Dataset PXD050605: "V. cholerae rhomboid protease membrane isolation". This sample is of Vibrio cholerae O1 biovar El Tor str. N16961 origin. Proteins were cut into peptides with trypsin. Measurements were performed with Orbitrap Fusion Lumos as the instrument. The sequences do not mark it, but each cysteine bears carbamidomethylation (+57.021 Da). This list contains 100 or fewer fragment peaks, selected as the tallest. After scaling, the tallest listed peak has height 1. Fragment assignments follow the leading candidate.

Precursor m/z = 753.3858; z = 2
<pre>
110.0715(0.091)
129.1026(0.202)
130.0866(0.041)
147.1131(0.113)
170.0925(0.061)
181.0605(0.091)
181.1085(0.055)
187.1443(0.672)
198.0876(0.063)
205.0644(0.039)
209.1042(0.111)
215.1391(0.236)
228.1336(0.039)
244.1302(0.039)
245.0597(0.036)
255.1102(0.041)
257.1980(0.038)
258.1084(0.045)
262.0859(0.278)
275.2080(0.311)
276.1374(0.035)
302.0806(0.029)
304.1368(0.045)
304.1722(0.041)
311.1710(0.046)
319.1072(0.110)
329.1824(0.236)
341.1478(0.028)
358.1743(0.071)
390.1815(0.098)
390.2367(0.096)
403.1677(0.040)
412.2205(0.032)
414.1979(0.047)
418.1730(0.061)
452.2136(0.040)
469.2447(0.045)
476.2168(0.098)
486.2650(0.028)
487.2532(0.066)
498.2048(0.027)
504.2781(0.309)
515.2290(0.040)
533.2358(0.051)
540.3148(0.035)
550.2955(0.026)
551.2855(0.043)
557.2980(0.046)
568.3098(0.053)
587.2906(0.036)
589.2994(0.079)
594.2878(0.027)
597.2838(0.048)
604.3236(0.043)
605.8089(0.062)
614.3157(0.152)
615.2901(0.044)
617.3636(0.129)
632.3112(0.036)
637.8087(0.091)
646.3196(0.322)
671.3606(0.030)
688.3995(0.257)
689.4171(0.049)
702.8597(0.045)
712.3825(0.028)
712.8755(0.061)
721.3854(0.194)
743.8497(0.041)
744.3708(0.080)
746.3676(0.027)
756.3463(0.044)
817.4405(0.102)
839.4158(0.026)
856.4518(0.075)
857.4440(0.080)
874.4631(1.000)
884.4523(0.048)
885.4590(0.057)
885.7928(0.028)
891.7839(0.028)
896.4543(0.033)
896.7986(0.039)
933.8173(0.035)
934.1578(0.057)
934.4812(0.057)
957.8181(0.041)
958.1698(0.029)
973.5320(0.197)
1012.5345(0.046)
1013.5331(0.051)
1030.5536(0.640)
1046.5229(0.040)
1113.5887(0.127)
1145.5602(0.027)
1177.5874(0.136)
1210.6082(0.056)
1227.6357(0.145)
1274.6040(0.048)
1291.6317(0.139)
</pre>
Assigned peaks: y1-H2O at 129.10; y1-NH3 at 130.09; y1 at 147.11; a2 at 187.14; M[Oxidation]G internal at 205.06; b2 at 215.14; LN internal at 228.13; DK internal at 244.13; y2-H2O at 257.20; GEA internal at 258.11; NM[Oxidation] internal at 262.09; y2 at 275.21; b3-H2O at 311.17; NM[Oxidation]G internal at 319.11; b3 at 329.18; NDK internal at 358.17; y3 at 390.24; b4-CH4SO at 412.22; AIND internal at 414.20; NM[Oxidation]GV internal at 418.17; b5-CH4SO at 469.24; b4 at 476.22; y4-H2O at 486.27; y4-NH3 at 487.25; y4 at 504.28; b5-H2O at 515.23; b5 at 533.24; y11-CH4SO^2+ at 557.30; b6-CH4SO at 568.31; y11^2+ at 589.30; y5 at 617.36; b6 at 632.31; y12-NH3^2+ at 637.81; y12^2+ at 646.32; y6 at 688.40; y13^2+ at 702.86; precursor-CH4SO^2+ at 721.39; y7 at 817.44; y8-H2O at 856.45; y8-NH3 at 857.44; y8 at 874.46; y9 at 973.53; y10-H2O at 1012.53; y10-NH3 at 1013.53; y10 at 1030.55; y11-CH4SO at 1113.59; y11 at 1177.59; y12-CH4SO at 1227.64; y12-NH3 at 1274.60; y12 at 1291.63
Assignment: TLNM[Oxidation]GVGEAINDKK
Certainty: 0.99
Theoretical neutral mass: 1504.7555 Da
Precursor error: +1.0 ppm
Explained intensity: 75%
Peptide ends: one end was not made by the enzyme
Order not shown by the fragments: none